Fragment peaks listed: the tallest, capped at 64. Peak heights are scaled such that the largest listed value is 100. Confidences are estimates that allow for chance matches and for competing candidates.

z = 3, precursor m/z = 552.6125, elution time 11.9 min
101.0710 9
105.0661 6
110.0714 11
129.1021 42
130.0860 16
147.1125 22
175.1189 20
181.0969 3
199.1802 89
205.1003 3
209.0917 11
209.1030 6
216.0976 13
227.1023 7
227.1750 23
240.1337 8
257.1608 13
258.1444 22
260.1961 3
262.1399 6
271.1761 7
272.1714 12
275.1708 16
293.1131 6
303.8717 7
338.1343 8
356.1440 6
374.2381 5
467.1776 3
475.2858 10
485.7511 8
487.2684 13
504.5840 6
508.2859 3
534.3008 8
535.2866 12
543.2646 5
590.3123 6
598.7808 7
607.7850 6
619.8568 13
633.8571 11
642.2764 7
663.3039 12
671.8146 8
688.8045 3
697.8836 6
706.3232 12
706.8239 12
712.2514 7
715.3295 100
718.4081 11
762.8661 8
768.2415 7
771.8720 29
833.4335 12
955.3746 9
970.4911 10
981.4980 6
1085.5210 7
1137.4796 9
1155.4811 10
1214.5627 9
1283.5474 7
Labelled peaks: 147.1125 -> y1 | 275.1708 -> y2 | 374.2381 -> y3 | 475.2858 -> y4 | 590.3123 -> y5 | 718.4081 -> y6 | 833.4335 -> y7 | 970.4911 -> y8 | 485.7511 -> y8^2 | 1085.5210 -> y9 | 543.2646 -> y9^2 | 1214.5627 -> y10 | 607.7850 -> y10^2 | 671.8146 -> y11^2 | 715.3295 -> y12^2 | 771.8720 -> y13^2 | 227.1750 -> b2 | 129.1021 -> y1-H2O | 130.0860 -> y1-NH3 | 257.1608 -> y2-H2O | 258.1444 -> y2-NH3 | 598.7808 -> y10-H2O^2 | 663.3039 -> y11-NH3^2 | 706.3232 -> y12-H2O^2 | 706.8239 -> y12-NH3^2 | 762.8661 -> y13-H2O^2 | 199.1802 -> a2 | 216.0976 -> int(SQ) | 101.0710 -> Q immonium | 110.0714 -> H immonium
Top hit: LLSQEDHDKDTVQK (high, 99%)
Elemental formula: C69H114N20O27; Mass error: -0.3 ppm; Intensity explained: 68%; Bonds covered: 13 of 13; Source protein: Ankyrin repeat domain-containing protein 27 (ANKRD27, Q96NW4); Residues: 416-429; Measured neutral mass: 1654.816 Da

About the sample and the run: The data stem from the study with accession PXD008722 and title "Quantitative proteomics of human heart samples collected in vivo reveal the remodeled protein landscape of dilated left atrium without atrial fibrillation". Sampled organism(s): Homo sapiens. The sample: material: right atrium biopsy; clinical group: mitral valve regurgitation; fraction: 11. Proteins were digested with trypsin. These are HCD spectra acquired on Q Exactive.